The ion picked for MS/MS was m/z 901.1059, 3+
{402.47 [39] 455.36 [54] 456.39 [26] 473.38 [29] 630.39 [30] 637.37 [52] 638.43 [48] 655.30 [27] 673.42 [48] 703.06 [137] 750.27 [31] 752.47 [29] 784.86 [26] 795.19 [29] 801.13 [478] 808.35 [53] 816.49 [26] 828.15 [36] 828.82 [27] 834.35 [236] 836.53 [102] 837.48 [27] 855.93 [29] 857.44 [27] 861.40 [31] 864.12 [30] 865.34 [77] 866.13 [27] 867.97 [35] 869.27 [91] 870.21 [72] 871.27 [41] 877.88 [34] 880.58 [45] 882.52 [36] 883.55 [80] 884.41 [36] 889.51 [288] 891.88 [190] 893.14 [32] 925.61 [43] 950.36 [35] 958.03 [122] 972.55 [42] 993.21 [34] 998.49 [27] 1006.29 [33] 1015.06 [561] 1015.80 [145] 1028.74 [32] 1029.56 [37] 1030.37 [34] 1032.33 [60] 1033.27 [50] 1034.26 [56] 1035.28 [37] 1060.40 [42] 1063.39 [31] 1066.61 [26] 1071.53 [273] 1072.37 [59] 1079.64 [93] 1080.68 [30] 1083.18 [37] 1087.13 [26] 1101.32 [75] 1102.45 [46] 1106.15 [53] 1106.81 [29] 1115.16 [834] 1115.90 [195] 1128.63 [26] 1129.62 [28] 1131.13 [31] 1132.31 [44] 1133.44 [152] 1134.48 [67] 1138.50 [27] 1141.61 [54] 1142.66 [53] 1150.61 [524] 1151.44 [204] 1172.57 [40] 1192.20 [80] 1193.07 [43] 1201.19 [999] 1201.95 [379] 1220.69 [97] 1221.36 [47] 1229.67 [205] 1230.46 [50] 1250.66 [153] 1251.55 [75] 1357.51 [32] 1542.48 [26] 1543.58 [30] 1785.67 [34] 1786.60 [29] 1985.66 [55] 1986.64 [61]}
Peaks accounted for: 1201.19: y22²⁺ | 1115.16: y20²⁺ | 1015.06: y18²⁺ | 1150.61: y21²⁺ | 801.13: y14²⁺ | 1071.53: y19²⁺ | 834.35: y23³⁺ | 1229.67: b23²⁺ | 1250.66: y23²⁺ | 1133.44: y10 | 703.06: y12²⁺ | 958.03: y17²⁺ | 836.53: y15²⁺ | 1220.69: b23-H2O²⁺ | 1192.20: y22-H2O²⁺ | 1134.48: y10 iso1 | 808.35: y7 | 673.42: b7 | 752.47: y13²⁺ | 473.38: b5 | 655.30: b7-H2O | 784.86: b15²⁺ | 1128.63: b21²⁺
Putative IDs:
1. SNVTASINENAPVRDPLDTNFSDPK - 0.99
Cleavages seen: 15 of 24; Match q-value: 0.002; Source protein: Proline dehydrogenase (BEMITA_LOCUS10364, A0A9P0CGK2); Organism: Bemisia tabaci; Precursor neutral mass: 2700.296 Da; Residues whose order the peaks leave open: S1-N2, E9-N10, R14-D15, P16-D18, T19-F21, S22-D23, P24-K25

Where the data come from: Sampled organism(s): Bemisia tabaci. enzyme=trypsin. Acquisition was done on LTQ Orbitrap Velos. The fragment scans are low resolution (about ±0.5 m/z).